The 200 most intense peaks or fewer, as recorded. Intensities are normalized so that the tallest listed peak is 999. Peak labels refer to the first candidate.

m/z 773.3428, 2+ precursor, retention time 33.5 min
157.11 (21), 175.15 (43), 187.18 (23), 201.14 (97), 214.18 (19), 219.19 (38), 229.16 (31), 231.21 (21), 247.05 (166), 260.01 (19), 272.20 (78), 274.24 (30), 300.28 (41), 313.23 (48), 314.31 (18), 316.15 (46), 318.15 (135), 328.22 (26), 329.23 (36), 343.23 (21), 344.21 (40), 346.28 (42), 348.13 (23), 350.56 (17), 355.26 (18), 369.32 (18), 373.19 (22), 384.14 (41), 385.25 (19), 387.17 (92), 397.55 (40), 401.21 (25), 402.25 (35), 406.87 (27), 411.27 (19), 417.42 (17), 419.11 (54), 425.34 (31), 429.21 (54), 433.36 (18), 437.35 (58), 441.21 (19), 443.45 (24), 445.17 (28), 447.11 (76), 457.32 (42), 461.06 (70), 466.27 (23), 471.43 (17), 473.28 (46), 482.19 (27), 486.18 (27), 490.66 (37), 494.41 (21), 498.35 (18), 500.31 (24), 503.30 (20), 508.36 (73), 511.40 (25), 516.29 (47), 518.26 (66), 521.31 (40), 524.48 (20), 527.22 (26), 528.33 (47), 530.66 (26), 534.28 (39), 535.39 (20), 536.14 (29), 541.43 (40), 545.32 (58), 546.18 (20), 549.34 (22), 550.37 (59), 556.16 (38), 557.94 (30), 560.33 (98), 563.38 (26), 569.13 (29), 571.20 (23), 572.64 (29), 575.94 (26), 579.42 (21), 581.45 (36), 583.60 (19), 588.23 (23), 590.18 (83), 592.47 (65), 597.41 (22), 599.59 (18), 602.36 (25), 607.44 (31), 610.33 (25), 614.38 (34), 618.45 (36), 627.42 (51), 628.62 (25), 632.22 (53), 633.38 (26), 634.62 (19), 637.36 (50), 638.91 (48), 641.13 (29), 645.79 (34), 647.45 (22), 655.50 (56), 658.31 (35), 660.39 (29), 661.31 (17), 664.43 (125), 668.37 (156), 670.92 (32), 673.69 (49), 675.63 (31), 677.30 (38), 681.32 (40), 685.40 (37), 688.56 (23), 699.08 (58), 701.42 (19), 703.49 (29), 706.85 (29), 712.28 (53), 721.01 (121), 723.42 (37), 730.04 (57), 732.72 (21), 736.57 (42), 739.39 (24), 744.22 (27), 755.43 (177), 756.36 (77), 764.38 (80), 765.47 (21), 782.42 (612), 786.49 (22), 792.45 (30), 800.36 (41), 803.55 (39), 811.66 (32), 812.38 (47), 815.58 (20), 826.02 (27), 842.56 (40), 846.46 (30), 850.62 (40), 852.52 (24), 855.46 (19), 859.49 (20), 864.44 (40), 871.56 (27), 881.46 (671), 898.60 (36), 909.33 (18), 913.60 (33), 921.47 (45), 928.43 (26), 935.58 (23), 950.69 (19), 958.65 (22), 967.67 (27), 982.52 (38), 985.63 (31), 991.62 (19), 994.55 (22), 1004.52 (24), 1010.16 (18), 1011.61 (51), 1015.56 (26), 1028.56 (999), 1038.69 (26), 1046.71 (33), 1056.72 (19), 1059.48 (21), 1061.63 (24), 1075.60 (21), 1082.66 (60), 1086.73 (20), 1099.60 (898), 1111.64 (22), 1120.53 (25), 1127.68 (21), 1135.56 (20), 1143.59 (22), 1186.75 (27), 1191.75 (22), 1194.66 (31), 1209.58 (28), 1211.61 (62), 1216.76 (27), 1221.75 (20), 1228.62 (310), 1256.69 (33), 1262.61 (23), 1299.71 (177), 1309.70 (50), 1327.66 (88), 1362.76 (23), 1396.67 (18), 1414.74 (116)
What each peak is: 1028.56 y8 | 1099.60 y9 | 881.46 y7 | 782.42 y6 | 1228.62 y10 | 1299.71 y11 | 247.05 b2 | 668.37 y5 | 318.15 b3 | 1414.74 y12 | 447.11 b4 | 508.36 y4 | 518.26 b5 | 1211.61 y10-NH3 | 437.35 y3 | 429.21 b4-H2O | 175.15 y1 | 864.44 y7-NH3 | 219.19 a2 | 229.16 b2-H2O | 274.24 y2 | 500.31 b5-H2O
Likeliest peptide: MDAEAFVNC(cam)AYVR 99%
Formula: C66H100N18O21S2; Calculated mass: 1544.6752 Da; Error: -2.7 ppm; Explained intensity: 44%; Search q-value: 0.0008; Stretches of unproven order: none

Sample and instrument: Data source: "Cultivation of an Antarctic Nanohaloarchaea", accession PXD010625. For digestion, trypsin was used. The data come from Orbitrap Fusion Lumos. Low-resolution MS/MS; allow 0.5 m/z on fragment masses.